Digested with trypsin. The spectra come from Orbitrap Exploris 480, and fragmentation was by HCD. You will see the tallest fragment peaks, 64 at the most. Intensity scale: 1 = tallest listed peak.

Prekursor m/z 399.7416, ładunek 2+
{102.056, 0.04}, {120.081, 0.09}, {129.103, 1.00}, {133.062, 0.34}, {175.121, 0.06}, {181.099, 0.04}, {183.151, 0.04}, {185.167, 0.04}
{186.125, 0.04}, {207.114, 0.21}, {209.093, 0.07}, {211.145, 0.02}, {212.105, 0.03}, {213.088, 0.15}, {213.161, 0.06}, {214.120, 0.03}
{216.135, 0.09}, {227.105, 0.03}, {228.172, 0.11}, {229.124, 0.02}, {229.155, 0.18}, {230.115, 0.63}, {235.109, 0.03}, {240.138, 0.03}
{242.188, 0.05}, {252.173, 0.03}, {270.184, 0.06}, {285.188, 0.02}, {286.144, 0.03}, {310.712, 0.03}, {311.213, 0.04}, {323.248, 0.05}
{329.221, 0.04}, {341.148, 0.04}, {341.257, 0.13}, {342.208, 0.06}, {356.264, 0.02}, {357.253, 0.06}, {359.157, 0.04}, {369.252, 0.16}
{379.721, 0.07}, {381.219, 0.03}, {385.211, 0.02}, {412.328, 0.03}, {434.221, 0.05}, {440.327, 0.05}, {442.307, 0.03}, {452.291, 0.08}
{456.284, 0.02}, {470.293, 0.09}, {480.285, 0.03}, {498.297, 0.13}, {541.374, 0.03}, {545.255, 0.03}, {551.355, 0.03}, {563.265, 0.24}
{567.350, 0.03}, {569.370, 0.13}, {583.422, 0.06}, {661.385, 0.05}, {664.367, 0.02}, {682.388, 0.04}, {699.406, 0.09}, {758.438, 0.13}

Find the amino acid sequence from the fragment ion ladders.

The neutral mass of the precursor (m/z 399.7416, 2+) is 797.469 Da.

Stepping through the y ions from the C-terminus, beginning from water plus a proton (19.018):
y1 133.062: +114.044 = N
y2 230.115: +97.053 = P
y3 359.157: +129.042 = E
y? 699.406: +340.249 = a stretch that the mass alone does not identify
Step from the final y ion to the whole peptide (MH+): 99.07 = V

With a proton (1.007) as the starting point, the b ladder from the N-terminus reads:
b2 228.172: +227.165 = maybe K + V; order not shown
b3 341.257: +113.085 = L/I
b4 440.327: +99.070 = V
b5 569.370: +129.043 = E
Last b ion to whole peptide (MH+, less water): 211.10 = maybe N + P; order not shown

The complement of y 699.406 lies 128.09 from b 228.172: K

VKLVEPN is the matched peptide, and its calculated mass is 797.465 Da. The masses do not tell L from I, so that choice is not read from the ladders.

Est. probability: 99%
Peaks accounted for: 102.056 immonium E, 133.062 y1+, 211.145 b2-NH3+, 212.105 y2-H2O+, 213.088 y2-NH3+, 228.172 b2+, 230.115 y2+, 285.188 b5++, 323.248 b3-H2O+, 341.148 y3-H2O+, 341.257 b3+, 359.157 y3+, 412.328 a4+, 440.327 b4+, 541.374 a5+, 551.355 b5-H2O+, 569.370 b5+, 682.388 y6-NH3+, 699.406 y6+